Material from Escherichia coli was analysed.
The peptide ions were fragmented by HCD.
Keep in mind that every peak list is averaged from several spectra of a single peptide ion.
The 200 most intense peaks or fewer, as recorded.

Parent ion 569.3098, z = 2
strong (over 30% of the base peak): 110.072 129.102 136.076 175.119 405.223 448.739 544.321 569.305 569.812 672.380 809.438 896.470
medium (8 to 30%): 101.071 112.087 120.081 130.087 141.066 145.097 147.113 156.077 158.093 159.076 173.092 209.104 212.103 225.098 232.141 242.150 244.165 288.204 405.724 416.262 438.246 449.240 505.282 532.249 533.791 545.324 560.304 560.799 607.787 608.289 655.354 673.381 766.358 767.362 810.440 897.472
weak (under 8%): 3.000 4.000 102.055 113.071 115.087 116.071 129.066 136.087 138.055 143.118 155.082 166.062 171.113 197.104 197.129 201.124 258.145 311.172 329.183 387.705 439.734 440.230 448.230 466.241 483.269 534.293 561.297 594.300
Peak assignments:
| m/z | ion |
|---|---|
| 569.305 | precursor²⁺ |
| 110.072 | imm. H |
| 175.119 | y1 |
| 672.380 | y5 |
| 405.223 | y6²⁺ |
| 809.438 | y6 |
| 896.470 | y7 |
| 569.812 | precursor²⁺ iso1 |
| 448.739 | y7²⁺ |
| 544.321 | y4 |
| 225.098 | int(SH) |
| 533.791 | y9²⁺ |
| 673.381 | y5 iso1 |
| 560.799 | precursor-NH3²⁺ |
| 405.724 | y6²⁺ iso1 |
| 810.440 | y6 iso1 |
| 897.472 | y7 iso1 |
| 158.093 | y1-NH3 |
| 449.240 | y7²⁺ iso1 |
| 560.304 | precursor-H2O²⁺ |
| 438.246 | a5 |
| 101.071 | a2 |
| 655.354 | y5-NH3 |
| 242.150 | b3 |
| 416.262 | y3 |
| 505.282 | y8²⁺ |
| 112.087 | imm. R-NH3 |
| 288.204 | y2 |
| 545.324 | y4 iso1 |
| 534.293 | y9²⁺ iso1 |
| 440.230 | y7-NH3²⁺ |
| 561.297 | precursor-NH3²⁺ iso1 |
| 129.066 | b2 |
| 466.241 | b5 |
| 201.124 | int(LS) |
| 594.300 | b6 |
| 439.734 | y7-H2O²⁺ |
| 258.145 | int(GLS) |
| 197.104 | int(SH-CO) |
| 311.172 | b4-H2O |
| 143.118 | int(GL-CO) |
| 448.230 | b5-H2O |
| 329.183 | b4 |
| 171.113 | int(GL) |
Plausible peptides:
#1 AGLSHQQQLR [very strong, 99%]
Formula: C47H80N18O15; Theoretical neutral mass: 1136.6051 Da; Matched intensity: 71%; From protein: Maltodextrin glucosidase (malZ, P21517); Protein positions: 430-439; Species: Escherichia coli; Order taken from the database: none